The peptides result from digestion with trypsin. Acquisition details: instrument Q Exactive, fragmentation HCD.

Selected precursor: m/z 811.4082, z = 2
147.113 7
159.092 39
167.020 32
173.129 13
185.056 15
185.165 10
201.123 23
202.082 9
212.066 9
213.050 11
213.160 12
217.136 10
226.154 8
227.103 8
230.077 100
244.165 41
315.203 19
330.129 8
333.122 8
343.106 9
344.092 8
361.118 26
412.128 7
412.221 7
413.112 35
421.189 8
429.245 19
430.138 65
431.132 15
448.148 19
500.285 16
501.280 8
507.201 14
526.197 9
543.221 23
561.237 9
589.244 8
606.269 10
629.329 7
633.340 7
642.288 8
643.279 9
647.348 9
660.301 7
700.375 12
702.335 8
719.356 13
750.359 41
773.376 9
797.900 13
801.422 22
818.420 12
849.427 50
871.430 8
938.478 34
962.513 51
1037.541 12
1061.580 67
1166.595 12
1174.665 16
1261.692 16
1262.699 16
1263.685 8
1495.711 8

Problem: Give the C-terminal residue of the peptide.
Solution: K = lysine.

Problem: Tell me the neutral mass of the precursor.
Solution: 1620.802 Da; that is (m/z − 1.00728) times 2.

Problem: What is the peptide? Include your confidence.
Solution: DNMSIVLVCFANAPK [0.99]

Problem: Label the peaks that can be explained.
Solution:
y1	147.113
internal SI-CO	173.129
internal IV-CO	185.165
internal SI	201.123
a2	202.082
b2-H2O	212.066
b2-NH3	213.050
internal IV	213.160
y2-H2O	226.154
b2	230.077
y2	244.165
y3	315.203
a3	333.122
b3-H2O	343.106
b3-NH3	344.092
b3	361.118
y4-NH3	412.221
internal VCFA	421.189
y4	429.245
b4-H2O	430.138
b4	448.148
y5	500.285
b5-H2O	543.221
b5	561.237
b6-H2O	642.288
b6-NH3	643.279
y6	647.348
b6	660.301
y7	750.359
y8	849.427
y9	962.513
y10	1061.580
y11	1174.665
y12	1261.692
y12 isotope	1262.699

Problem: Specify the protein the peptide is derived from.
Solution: Protein phosphatase 1B (Ppm1b, P35815), residues 286 to 300.